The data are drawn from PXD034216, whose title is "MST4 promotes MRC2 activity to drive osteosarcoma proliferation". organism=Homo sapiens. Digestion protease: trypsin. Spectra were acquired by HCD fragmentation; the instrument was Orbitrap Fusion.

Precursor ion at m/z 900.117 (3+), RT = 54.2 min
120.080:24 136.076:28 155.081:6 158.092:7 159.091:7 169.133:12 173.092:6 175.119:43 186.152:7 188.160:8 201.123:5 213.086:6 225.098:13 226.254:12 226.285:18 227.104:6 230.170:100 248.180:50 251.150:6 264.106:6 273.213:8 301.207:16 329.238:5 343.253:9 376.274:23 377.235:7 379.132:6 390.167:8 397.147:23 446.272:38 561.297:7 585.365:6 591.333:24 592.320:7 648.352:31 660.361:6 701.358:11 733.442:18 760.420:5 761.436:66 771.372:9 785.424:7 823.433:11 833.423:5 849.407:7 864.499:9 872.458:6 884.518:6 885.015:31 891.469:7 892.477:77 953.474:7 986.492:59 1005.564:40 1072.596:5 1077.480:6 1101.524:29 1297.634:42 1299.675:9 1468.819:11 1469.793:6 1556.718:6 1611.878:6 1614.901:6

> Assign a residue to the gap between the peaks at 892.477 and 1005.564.
The residue mass of leucine or isoleucine (L/I) is 113.084, which matches the gap of 113.087.

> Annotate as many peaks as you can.
175.119,y1 +R
446.272,y4 +TAV
561.297,y5 +D
660.361,y6 +V
823.433,y7 +Y
986.492,y8 +Y
1101.524,y9 +N(deam)
1297.634,y11 +PV
1556.718,y14 +SGD
377.235,b1 +(tmt)-F
591.333,b3 +VD
648.352,b4 +G
761.436,b5 +L
892.477,b6 +M
1005.564,b7 +I
701.358,b11²⁺
158.092,y1-NH3
733.442,a5
155.081,int(TA-H2O)
173.092,int(TA)
213.086,int(DP)
225.098,int(HS)
251.150,int(IH)
397.147,int(HSGD)
120.080,imm. F
136.076,imm. Y
230.170,cleaved tag

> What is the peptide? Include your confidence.
(tmt)-FVDGLMIHSGDPVN(deam)YYVDTAVR (99%)

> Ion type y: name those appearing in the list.
y1, y4, y5, y6, y7, y8, y9, y11 and y14.